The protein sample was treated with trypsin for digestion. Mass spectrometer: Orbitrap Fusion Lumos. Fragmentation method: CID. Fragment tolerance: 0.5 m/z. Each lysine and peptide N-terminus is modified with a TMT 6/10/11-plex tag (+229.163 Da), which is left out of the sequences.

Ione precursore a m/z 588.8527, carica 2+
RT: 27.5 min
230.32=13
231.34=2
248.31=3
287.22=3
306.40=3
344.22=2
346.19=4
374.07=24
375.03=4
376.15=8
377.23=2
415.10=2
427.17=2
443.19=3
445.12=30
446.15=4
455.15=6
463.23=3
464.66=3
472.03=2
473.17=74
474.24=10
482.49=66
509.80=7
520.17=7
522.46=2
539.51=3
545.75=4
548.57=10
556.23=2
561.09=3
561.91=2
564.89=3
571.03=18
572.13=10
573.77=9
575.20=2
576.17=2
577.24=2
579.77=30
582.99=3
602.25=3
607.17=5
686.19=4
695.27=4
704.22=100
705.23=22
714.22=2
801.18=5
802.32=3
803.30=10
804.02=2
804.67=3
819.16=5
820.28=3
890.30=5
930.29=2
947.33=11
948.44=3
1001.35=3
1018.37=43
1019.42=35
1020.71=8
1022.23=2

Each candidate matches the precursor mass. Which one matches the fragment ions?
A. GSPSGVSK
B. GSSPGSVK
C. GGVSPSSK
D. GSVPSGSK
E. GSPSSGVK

Answer: D

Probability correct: 99%
Ion assignments: b2+ at 374.07, b2+ iso1 at 375.03, y1+ at 376.15, y1+ iso1 at 377.23, a3+ or y2-H2O+ at 445.12, b3-H2O+ at 455.15, y2+ at 463.23, b3+ at 473.17, b3+ iso1 at 474.24, y3+ at 520.17, precursor-H2O++ at 579.77, y4+ at 607.17, y5+ at 704.22, y5+ iso1 at 705.23, b6+ at 714.22, b7+ at 801.18, b7+ iso1 at 802.32, y6+ at 803.30, y7+ at 890.30